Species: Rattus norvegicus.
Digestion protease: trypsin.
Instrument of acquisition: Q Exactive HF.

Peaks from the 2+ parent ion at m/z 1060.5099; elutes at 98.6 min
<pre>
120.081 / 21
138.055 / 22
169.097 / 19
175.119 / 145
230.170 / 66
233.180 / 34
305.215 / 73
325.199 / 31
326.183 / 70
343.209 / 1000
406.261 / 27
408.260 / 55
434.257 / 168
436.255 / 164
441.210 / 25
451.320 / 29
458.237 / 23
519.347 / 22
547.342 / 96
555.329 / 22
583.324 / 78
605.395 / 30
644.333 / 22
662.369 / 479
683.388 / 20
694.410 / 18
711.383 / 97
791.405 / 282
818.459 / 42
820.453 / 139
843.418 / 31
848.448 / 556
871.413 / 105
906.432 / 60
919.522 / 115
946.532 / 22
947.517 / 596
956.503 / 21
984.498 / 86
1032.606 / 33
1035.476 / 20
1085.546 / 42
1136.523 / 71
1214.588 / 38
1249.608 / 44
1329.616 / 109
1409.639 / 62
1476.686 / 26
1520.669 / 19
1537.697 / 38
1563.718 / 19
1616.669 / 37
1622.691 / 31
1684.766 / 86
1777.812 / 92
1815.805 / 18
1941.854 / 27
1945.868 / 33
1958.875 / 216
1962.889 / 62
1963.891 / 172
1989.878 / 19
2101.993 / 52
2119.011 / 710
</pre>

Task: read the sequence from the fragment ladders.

The precursor is at m/z 1060.5099, its charge is 2+, and its neutral mass is 2119.005 Da.

Stepping through the y ions from the C-terminus, beginning from water plus a proton (19.018):
y1 175.119: +156.101 = R
y3 343.209: +168.090 = perhaps A + P (order unknown)
y4 458.237: +115.028 = D
y? 644.333: +186.096 = perhaps W, or S + V (order unknown)
y? 791.405: +147.072 = F
y? 906.432: +115.027 = D
y? 1035.476: +129.044 = E
y? 1136.523: +101.047 = T
y? 1249.608: +113.085 = L/I
y? 1409.639: +160.031 = C(+57.02)
y? 1537.697: +128.058 = Q
y? 1684.766: +147.069 = F
MH+ minus the last y ion: 435.25 = M with the terminal +304.21

b series read N-terminus first; origin at a proton (1.007):
b1 436.255: +435.248 = M with the terminal +304.21
b2 583.324: +147.069 = F
b3 711.383: +128.059 = Q
b4 871.413: +160.030 = C(+57.02)
b5 984.498: +113.085 = L/I
b6 1085.546: +101.048 = T
b7 1214.588: +129.042 = E
b8 1329.616: +115.028 = D
b9 1476.686: +147.070 = F
b10 1563.718: +87.032 = S
b12 1777.812: +214.094 = perhaps D + V (order unknown)
What remains between the final b ion and the whole peptide (MH+, less water)? 324.19 = a gap of unknown composition

Joining the ladders at b 1563.718 and y 458.237: 99.06 = V

Putting the steps together: (tmtpro)-MFQC(cam)LTEDFSVD<gap 168.090>R. This is not a full sequence. L = Leu or Ile.

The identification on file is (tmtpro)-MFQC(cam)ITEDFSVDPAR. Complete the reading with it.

PA accounts for the 168.090 gap (calc. 168.090).
Peptide mass: 2119.004 Da (calculated).

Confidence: almost certain
Identified fragments:
175.119,y(1)
343.209,y(3)
458.237,y(4)
644.333,y(6)
791.405,y(7)
906.432,y(8)
1035.476,y(9)
1136.523,y(10)
1249.608,y(11)
1409.639,y(12)
1537.697,y(13)
1684.766,y(14)
436.255,b(1)
583.324,b(2)
711.383,b(3)
871.413,b(4)
984.498,b(5)
1085.546,b(6)
1214.588,b(7)
1329.616,b(8)
1476.686,b(9)
1563.718,b(10)
1777.812,b(12)
325.199,y(3)-H2O
326.183,y(3)-NH3
441.210,y(4)-NH3
1520.669,y(13)-NH3
408.260,a(1)
555.329,a(2)
683.388,a(3)
843.418,a(4)
956.503,a(5)
169.097,internal PA
120.081,imm F
305.215,intact tag